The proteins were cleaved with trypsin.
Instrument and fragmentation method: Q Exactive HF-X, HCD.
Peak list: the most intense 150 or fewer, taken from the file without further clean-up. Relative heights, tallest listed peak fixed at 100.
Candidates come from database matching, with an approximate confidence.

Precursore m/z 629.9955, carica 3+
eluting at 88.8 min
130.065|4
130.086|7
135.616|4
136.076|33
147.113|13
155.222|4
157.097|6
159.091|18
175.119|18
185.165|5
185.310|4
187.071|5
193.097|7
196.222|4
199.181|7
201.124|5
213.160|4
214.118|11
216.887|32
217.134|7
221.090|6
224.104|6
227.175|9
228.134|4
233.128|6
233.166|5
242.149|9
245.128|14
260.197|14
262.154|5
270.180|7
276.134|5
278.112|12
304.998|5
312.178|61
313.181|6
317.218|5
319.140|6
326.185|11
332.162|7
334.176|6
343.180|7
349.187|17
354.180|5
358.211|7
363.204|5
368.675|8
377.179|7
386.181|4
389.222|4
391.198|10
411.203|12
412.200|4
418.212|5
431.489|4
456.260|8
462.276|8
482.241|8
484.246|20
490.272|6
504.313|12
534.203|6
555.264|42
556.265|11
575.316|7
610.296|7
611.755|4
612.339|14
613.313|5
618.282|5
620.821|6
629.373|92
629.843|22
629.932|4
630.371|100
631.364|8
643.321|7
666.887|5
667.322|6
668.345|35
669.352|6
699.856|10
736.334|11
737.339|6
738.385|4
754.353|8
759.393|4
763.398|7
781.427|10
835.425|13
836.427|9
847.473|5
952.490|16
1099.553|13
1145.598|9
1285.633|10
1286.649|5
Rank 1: VGGYILGEFGNLIAGDHR - 99%
Calculated monoisotopic mass: 1886.9639 Da
Precursor mass error: +0.4 ppm
Matched intensity: 33%
Order not shown by the fragments: V1-G2, G7-E8, G10-N11, A14-D16
Identified fragments: 175.119 y1, 312.178 y2, 555.264 y5, 668.345 y6, 781.427 y7, 952.490 y9, 1099.553 y10, 1285.633 y12, 643.321 y12 2+, 699.856 y13 2+, 157.097 b2, 214.118 b3, 377.179 b4, 490.272 b5, 349.187 a4, 242.149 int. IAG, 278.112 int. GGY, 319.140 int. FGN, 334.176 int. GYI, 391.198 int. GGYI, 136.076 imm Y, 313.181 y2 13C, 556.265 y5 13C, 669.352 y6 13C